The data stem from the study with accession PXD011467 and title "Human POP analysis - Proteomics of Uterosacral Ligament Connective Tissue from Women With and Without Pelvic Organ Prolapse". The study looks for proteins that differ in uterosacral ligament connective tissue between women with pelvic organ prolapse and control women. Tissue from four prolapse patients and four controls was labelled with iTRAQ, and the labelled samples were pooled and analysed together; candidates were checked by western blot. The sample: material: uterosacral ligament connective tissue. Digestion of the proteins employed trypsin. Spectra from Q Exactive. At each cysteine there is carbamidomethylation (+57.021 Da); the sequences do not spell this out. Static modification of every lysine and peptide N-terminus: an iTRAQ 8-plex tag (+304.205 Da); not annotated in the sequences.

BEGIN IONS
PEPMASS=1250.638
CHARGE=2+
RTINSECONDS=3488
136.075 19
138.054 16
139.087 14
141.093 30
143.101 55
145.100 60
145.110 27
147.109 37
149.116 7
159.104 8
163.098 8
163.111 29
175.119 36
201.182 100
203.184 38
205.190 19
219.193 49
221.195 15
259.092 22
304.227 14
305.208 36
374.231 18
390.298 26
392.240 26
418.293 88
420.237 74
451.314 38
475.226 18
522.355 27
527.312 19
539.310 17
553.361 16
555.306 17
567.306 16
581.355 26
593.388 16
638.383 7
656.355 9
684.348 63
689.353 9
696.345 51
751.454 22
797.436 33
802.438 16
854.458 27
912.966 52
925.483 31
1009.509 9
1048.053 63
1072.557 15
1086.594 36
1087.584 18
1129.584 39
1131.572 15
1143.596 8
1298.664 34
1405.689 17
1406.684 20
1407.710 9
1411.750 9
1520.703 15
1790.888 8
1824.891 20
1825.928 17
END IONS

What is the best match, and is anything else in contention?
LYGSEAFATDFQDSAAAK - 0.99

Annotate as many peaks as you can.
- 136.075: immonium Y
- 305.208: cleaved tag
- 390.298: a_1
- 418.293: b_1
- 451.314: y_1
- 522.355: y_2
- 553.361: a_2
- 581.355: b_2
- 593.388: y_3
- 638.383: b_3
- 751.454: y_5
- 854.458: b_5
- 925.483: b_6
- 1072.557: b_7
- 1143.596: b_8

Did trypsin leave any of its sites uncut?
None.

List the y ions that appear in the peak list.
y1, y2, y3 and y5.

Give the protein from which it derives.
Alpha-1-antichymotrypsin (SERPINA3, P01011), residues 160 to 177.

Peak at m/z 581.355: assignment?
It is b_2 at m/z 581.355: the first 2 residues (LY), charge 1+.